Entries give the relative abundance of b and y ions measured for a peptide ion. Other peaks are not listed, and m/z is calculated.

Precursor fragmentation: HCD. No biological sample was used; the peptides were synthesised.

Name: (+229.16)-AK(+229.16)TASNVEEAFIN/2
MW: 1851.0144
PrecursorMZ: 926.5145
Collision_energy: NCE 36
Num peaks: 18
133.061 4 y1
246.145 4 y2
301.207 1 b1
516.316 25 b6++
565.850 22 b7++
630.372 52 b8++
658.465 2 b2
694.893 100 b9++
730.411 73 b10++
759.513 1 b3
803.946 7 b11++
830.550 2 b4
917.582 1 b5
1031.625 4 b6
1130.693 2 b7
1259.736 2 b8
1388.779 2 b9
1459.816 2 b10

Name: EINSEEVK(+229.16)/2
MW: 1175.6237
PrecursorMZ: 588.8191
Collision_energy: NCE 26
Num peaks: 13
243.134 18 b2
357.177 14 b3
376.276 100 y1
444.209 7 b4
467.756 16 y6++
475.344 79 y2
524.298 5 y7++
573.251 8 b5
604.387 93 y3
702.294 6 b6
733.429 47 y4
820.461 38 y5
934.504 36 y6

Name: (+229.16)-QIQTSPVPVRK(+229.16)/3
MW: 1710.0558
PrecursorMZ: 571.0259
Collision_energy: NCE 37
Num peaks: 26
266.692 2 y2++
358.229 46 b1
364.753 17 y4++
376.276 22 y1
462.813 15 y6++
471.313 26 b2
506.329 8 y7++
532.377 2 y2
556.853 14 y8++
599.371 23 b3
620.882 27 y9++
631.445 1 y3
668.401 8 b10++
677.424 100 y10++
700.419 14 b4
728.498 17 y4
787.451 33 b5
827.566 2 y5
884.504 2 b6
924.619 14 y6
983.572 14 b7
1011.651 7 y7
1112.699 8 y8
1179.693 2 b9
1240.757 5 y9
1353.842 2 y10